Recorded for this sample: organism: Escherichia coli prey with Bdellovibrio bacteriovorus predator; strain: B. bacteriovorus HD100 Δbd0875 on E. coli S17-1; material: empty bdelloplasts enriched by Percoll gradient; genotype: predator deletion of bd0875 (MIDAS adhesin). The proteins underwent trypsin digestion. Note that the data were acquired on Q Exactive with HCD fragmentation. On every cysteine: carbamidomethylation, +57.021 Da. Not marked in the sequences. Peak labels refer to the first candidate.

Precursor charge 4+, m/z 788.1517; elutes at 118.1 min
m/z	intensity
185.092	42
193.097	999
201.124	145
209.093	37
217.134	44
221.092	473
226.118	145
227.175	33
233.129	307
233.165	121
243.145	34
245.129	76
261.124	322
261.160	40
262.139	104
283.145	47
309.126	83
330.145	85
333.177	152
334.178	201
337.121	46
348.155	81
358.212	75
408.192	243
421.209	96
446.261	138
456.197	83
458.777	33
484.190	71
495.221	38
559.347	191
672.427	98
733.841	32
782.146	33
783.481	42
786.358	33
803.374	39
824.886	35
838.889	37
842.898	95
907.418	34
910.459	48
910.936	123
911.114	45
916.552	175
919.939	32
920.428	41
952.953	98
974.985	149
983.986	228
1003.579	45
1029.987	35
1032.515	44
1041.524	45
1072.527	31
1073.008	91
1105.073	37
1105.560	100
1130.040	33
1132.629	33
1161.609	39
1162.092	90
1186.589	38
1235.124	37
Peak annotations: 185.092 is internal SP, 193.097 is a2, 201.124 is internal LS, 217.134 is internal PF-CO, 221.092 is b2, 227.175 is internal IL, 233.129 is internal PY-CO, 233.165 is internal FI-CO, 243.145 is internal NK, 245.129 is internal PF, 261.124 is internal PY, 261.160 is internal FI, 262.139 is y2, 330.145 is internal SPY-H2O, 333.177 is y3, 334.178 is b3, 348.155 is internal SPY, 358.212 is internal PFI, 408.192 is internal PYF, 421.209 is b4, 446.261 is y4, 458.777 is y8++, 559.347 is y5, 672.427 is y6, 803.374 is b14++, 838.889 is b15++, 910.459 is y24+++, 916.552 is y8, 952.953 is b17++, 974.985 is y18-H2O++, 983.986 is y18++, 1003.579 is y9, 1105.073 is y20++, 1132.629 is y10, 1161.609 is y21++, 1235.124 is y22++
Best match: GYLSPYFINKPETGAVELESPFILLADK + a calcium ion in place of two protons (+37.947 Da) (site open)
Reliability: 0.90
Runners-up: none found
Observed mass: 3148.578 Da